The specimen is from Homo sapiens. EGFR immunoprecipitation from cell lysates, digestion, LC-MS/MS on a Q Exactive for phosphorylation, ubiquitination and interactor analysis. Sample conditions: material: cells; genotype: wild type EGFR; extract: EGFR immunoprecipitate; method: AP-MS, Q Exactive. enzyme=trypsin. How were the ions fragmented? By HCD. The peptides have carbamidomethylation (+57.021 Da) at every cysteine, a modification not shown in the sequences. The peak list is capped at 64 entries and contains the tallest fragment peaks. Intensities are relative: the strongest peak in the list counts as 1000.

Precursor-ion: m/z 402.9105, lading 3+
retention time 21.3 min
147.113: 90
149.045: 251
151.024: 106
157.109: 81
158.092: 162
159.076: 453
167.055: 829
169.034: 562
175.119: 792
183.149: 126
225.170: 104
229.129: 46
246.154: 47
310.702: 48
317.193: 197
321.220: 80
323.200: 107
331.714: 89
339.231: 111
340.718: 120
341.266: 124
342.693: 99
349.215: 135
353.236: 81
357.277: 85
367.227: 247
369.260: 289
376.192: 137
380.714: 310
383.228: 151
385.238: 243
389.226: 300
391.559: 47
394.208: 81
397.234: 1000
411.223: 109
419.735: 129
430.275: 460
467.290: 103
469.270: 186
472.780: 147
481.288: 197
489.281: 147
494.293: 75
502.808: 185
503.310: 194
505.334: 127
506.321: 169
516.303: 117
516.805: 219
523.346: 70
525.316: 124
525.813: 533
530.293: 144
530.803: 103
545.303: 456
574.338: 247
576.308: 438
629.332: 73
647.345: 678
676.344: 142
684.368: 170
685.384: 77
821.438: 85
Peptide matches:
- RLVHRDLAAR 0.99
Mods: none; Mass error: -0.7 ppm; Bonds covered: 9 of 9
Matched peaks: 397.234 precursor-NH3^3+; 175.119 y1; 525.813 y9^2+; 430.275 y4; 545.303 y5; 380.714 b6-NH3^2+; 389.226 b6^2+; 369.260 b3; 516.805 b9^2+; 481.288 b8^2+; 317.193 y3; 469.270 y8^2+; 506.321 b4; 158.092 y1-NH3; 472.780 b8-NH3^2+; 419.735 y7^2+; 341.266 a3; 411.223 y7-NH3^2+; 323.200 b5-NH3^2+; 342.693 y6-NH3^2+; 331.714 b5^2+; 821.438 y7-NH3; 157.109 y1-H2O; 246.154 y2; 229.129 y2-NH3